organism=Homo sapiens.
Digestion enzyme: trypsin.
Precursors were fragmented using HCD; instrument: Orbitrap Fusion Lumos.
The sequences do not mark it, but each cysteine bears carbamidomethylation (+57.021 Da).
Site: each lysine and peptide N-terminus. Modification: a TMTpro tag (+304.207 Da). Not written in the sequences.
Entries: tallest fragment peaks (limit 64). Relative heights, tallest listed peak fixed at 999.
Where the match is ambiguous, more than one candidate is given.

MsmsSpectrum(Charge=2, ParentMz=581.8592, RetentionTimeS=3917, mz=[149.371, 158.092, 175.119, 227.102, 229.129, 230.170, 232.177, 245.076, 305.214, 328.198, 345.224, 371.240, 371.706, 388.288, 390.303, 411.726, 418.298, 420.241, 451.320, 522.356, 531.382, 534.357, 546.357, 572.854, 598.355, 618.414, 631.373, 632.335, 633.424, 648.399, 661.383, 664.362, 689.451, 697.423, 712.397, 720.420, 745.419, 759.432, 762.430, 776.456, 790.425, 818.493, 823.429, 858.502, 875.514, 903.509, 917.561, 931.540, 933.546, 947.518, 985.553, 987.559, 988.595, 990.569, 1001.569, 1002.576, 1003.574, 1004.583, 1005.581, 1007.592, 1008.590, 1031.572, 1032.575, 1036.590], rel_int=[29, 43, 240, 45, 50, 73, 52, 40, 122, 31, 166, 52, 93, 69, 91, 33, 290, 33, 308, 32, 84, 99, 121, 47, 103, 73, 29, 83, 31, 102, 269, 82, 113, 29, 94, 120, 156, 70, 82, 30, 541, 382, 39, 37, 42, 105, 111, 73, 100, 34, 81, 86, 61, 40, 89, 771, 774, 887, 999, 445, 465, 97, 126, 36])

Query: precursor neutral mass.
The expression (m/z − 1.00728) × 2 evaluates to 1161.704 Da.

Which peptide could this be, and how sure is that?
1) LLSAEVAR: confident

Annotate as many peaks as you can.
158.092 → y1-17
175.119 → y1
229.129 → y2-17
305.214 → tag ion
328.198 → y3-17
345.224 → y3
390.303 → a1
418.298 → b1
531.382 → b2
572.854 → p-18^2+
618.414 → b3
632.335 → y6
689.451 → b4
745.419 → y7
818.493 → b5
917.561 → b6
988.595 → b7